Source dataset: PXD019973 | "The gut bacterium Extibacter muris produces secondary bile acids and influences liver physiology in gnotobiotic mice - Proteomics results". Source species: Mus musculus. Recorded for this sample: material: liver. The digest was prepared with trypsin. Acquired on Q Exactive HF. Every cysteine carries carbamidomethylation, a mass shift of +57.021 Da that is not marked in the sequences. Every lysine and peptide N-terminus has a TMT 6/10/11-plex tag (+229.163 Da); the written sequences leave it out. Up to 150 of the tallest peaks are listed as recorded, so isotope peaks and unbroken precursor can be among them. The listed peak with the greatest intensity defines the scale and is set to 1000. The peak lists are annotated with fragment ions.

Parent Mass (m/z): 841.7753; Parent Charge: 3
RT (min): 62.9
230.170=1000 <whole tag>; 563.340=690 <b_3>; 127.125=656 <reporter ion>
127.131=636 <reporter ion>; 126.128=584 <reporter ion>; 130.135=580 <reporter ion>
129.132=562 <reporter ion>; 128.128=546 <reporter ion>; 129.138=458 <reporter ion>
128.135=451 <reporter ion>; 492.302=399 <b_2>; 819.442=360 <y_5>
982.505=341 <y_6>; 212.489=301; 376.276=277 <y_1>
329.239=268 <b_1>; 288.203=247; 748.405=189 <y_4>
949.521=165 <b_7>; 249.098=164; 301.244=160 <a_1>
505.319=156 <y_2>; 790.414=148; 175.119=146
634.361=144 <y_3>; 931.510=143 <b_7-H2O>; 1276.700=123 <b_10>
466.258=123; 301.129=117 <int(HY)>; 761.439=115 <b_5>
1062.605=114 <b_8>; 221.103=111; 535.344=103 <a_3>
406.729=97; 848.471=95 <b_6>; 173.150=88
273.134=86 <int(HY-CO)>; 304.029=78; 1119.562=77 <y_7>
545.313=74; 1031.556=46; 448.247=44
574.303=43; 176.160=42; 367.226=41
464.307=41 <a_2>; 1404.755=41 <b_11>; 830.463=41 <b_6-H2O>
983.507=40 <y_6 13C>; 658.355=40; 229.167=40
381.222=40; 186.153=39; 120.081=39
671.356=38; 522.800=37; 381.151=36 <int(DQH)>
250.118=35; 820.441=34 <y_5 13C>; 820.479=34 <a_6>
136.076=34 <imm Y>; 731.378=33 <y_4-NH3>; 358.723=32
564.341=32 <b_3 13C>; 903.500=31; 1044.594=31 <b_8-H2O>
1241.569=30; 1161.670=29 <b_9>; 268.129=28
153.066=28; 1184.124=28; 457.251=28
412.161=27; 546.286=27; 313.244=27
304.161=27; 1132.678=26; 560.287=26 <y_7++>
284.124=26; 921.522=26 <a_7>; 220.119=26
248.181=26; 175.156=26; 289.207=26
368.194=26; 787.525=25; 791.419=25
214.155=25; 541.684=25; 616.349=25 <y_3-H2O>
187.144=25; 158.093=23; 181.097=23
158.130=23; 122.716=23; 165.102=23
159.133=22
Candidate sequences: {"VYAPTSTLVDQHYANEEK": "secure"}
Mods: only the fixed ones; Molecular formula: C107[13C]8H177N25[15N]2O36; Monoisotopic mass: 2522.3059 Da; Intensity explained: 78%; Bond coverage: 16 of 17; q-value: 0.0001; Neutral mass: 2522.304 Da